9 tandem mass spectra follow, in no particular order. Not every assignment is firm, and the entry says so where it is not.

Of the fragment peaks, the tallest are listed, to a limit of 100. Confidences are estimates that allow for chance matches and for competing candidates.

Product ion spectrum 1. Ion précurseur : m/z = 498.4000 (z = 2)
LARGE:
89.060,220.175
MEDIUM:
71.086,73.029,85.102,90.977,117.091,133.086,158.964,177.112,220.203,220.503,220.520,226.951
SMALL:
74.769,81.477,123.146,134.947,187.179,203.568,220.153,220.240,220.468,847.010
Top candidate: no reliable match
Precursor neutral mass: 994.785 Da

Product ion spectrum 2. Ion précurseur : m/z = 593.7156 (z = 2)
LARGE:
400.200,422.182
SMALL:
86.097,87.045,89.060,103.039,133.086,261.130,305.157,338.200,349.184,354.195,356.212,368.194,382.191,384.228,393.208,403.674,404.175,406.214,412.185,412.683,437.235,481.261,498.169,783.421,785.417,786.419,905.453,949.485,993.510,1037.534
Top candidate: no peptide assigned
Precursor neutral mass: 1185.417 Da

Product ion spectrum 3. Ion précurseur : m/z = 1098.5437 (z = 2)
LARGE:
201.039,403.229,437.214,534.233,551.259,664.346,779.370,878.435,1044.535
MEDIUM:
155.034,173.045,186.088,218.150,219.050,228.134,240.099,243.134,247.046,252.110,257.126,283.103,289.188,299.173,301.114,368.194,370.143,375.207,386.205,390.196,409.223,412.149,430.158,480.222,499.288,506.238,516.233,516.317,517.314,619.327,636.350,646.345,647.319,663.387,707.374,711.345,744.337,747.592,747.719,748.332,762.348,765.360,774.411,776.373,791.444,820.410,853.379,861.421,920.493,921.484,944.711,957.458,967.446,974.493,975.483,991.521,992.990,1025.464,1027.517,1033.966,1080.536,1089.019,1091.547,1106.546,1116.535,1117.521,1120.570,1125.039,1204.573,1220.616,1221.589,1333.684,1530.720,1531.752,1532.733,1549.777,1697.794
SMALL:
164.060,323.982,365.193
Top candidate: unassigned
Precursor neutral mass: 2195.073 Da

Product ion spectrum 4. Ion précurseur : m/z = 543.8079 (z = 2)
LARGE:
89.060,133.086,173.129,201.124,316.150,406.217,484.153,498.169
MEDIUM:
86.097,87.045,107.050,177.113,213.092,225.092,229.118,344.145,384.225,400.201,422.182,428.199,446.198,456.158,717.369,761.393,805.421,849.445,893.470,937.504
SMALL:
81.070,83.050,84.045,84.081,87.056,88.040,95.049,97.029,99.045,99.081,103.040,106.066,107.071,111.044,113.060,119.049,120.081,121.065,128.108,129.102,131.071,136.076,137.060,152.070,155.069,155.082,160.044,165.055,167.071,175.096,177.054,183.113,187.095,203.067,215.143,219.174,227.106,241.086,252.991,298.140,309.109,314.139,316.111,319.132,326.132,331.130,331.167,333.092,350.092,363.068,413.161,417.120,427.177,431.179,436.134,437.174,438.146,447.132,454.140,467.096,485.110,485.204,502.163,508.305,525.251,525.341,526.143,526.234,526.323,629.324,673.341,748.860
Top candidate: no reliable match
Precursor neutral mass: 1085.601 Da

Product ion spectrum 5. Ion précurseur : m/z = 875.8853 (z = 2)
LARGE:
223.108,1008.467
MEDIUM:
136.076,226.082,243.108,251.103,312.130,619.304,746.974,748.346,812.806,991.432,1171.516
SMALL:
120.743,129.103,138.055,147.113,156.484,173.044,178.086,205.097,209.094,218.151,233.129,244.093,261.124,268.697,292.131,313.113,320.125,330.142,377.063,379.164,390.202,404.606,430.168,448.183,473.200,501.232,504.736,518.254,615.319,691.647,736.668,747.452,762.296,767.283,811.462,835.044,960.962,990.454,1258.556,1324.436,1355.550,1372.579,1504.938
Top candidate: SYQNSYPYETQNEK
Match confidence: 99%
PTMs: none
Elemental formula: C76H107N19O29
Calculated monoisotopic mass: 1749.7482 Da
Bonds covered: 10 of 13
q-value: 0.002
Precursor neutral mass: 1749.756 Da
Fragment annotation:
* 129.103 = y1-H2O
* 136.076 = Imm-Y
* 147.113 = y1
* 223.108 = a2
* 226.082 = int. NE-H2O
* 233.129 = int. YP-CO
* 243.108 = int. QN
* 244.093 = int. NE
* 251.103 = b2
* 261.124 = int. YP
* 292.131 = int. YQ
* 312.130 = int. QNS-H2O
* 330.142 = int. QNS
* 379.164 = b3
* 390.202 = y3
* 473.200 = int. ETQN
* 501.232 = y4-NH3
* 504.736 = y8++
* 518.254 = y4
* 619.304 = y5
* 748.346 = y6
* 990.454 = y8-H2O
* 991.432 = y8-NH3
* 1008.467 = y8
* 1171.516 = y9
* 1258.556 = y10
* 1355.550 = y11-NH3
* 1372.579 = y11

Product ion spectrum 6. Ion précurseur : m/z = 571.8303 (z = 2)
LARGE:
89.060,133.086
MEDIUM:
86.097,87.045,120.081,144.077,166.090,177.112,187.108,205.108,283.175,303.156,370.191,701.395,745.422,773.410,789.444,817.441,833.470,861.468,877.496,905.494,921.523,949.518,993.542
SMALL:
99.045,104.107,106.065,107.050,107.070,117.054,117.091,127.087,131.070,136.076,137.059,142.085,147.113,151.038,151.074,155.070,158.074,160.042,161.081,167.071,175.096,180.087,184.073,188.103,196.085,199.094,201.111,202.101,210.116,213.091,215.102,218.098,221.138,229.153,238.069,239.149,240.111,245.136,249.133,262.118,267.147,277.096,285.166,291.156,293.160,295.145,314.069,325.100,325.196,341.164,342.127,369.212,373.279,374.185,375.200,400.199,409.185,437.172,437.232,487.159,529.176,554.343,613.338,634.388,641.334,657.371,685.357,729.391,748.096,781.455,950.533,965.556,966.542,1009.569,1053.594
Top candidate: unidentified
Precursor neutral mass: 1141.646 Da

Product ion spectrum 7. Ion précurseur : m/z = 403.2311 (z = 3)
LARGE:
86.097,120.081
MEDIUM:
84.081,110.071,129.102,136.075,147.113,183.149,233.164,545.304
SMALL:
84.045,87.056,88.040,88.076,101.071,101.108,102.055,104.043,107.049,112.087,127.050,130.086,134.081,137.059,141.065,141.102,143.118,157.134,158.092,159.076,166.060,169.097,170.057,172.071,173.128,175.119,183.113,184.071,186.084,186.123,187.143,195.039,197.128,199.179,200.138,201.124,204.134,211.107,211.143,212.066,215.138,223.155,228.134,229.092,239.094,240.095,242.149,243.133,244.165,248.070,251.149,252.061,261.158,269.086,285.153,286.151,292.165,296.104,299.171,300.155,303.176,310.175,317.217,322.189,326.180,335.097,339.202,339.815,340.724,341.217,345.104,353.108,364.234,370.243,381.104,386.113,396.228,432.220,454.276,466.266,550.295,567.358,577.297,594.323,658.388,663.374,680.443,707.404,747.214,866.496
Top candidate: INNGELLHIGK
Match confidence: 99%
PTMs: none
Elemental formula: C53H90N16O16
Calculated monoisotopic mass: 1206.6721 Da
Bonds covered: 7 of 10
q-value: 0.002
Source protein: Uncharacterized protein (PF3D7_0108300, Q8I259)
Precursor neutral mass: 1206.671 Da
Fragment annotation:
* 84.045 = Imm-E-H2O
* 84.081 = Imm-K-NH3
* 86.097 = Imm-L/I
* 87.056 = Imm-N
* 101.108 = Imm-K
* 102.055 = Imm-E
* 110.071 = Imm-H
* 129.102 = y1-H2O
* 130.086 = y1-NH3
* 147.113 = y1
* 186.123 = y2-H2O
* 200.138 = a2
* 204.134 = y2
* 211.107 = b2-NH3
* 228.134 = b2
* 300.155 = int. GEL
* 317.217 = y3
* 340.724 = y6++
* 364.234 = int. LLH
* 454.276 = y4
* 567.358 = y5
* 680.443 = y6

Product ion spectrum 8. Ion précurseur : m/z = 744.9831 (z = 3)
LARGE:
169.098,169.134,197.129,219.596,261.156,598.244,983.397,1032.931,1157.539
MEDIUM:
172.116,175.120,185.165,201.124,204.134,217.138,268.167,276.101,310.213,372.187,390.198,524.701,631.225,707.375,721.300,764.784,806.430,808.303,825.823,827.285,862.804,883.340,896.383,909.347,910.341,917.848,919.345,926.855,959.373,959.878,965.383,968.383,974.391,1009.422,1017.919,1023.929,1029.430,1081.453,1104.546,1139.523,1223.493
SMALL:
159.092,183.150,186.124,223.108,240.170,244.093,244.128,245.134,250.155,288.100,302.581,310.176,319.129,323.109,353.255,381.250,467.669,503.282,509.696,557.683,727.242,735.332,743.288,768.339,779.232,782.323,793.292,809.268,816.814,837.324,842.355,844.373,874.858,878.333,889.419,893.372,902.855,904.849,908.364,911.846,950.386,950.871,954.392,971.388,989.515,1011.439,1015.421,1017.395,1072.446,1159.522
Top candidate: unassigned
Precursor neutral mass: 2231.927 Da

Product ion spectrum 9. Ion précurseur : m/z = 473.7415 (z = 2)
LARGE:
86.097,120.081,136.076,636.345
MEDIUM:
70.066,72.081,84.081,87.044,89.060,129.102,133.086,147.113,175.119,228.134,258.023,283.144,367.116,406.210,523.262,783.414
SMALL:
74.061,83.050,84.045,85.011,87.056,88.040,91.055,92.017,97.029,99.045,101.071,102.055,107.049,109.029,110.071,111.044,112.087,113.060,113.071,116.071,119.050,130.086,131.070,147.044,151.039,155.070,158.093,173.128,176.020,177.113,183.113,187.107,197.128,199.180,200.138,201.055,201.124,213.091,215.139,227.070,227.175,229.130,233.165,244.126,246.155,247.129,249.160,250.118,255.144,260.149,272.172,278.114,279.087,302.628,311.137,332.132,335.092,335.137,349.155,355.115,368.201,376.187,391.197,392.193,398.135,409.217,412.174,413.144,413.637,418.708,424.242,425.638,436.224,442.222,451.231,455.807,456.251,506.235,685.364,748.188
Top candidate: YFINYAR
Match confidence: 98%
PTMs: none
Elemental formula: C46H63N11O11
Calculated monoisotopic mass: 945.4709 Da
Bonds covered: 6 of 6
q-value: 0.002
Precursor neutral mass: 945.468 Da
Fragment annotation:
* 86.097 = Imm-L/I
* 87.056 = Imm-N
* 112.087 = Imm-R-NH3
* 120.081 = Imm-F
* 136.076 = Imm-Y
* 158.093 = y1-NH3
* 175.119 = y1
* 200.138 = int. IN-CO
* 228.134 = int. IN
* 229.130 = y2-NH3
* 246.155 = y2
* 250.118 = int. NY-CO
* 278.114 = int. NY
* 283.144 = a2
* 311.137 = b2
* 391.197 = int. INY
* 392.193 = y3-NH3
* 406.210 = b3-H2O
* 409.217 = y3
* 506.235 = y4-NH3
* 523.262 = y4
* 636.345 = y5
* 783.414 = y6

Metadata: The sample comes from Plasmodium falciparum 3D7. Sample details: genotype: episomal PfRbx1-myc expression; treatment: Myc-Trap immunoprecipitation; extract: anti-Myc immunoprecipitate eluate. Proteolysis was carried out with trypsin. Instrument: Q Exactive HF, HCD.